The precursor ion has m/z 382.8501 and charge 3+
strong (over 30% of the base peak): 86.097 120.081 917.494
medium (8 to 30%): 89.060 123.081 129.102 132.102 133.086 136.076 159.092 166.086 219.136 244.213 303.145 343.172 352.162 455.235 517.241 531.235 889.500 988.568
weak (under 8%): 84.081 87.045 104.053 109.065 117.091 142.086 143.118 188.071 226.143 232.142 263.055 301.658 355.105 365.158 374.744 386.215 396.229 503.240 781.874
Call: GREMGVDVHF (99%)
Modified residues: none
Calculated monoisotopic mass: 1145.5288 Da
Explained intensity: 28%
Backbone bonds with an ion: 5 of 9
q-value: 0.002
From protein: Neuroblast differentiation-associated protein AHNAK (AHNAK, Q09666)
Protein positions: 5675-5684
Organism: Homo sapiens
Residues whose order the peaks leave open: G1-E3, M4-G5, D7-V8
Peak annotations:
- M immonium, 104.05
- F immonium, 120.08
- y1, 166.09
- y2, 303.15
- b3, 343.17
- internal-DVH, 352.16
- a5, 503.24
- y4, 517.24
- b5, 531.24

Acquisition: Species: Homo sapiens. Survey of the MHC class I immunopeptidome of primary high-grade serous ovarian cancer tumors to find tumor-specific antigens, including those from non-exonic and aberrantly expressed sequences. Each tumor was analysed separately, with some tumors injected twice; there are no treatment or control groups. Recorded for this sample: material: ovarian tumor tissue; clinical group: high-grade serous ovarian carcinoma; extract: MHC class I immunoprecipitated peptides (W6/32). A protease was not used on the sample before the peptides were measured. Analysis was carried out on Q Exactive HF.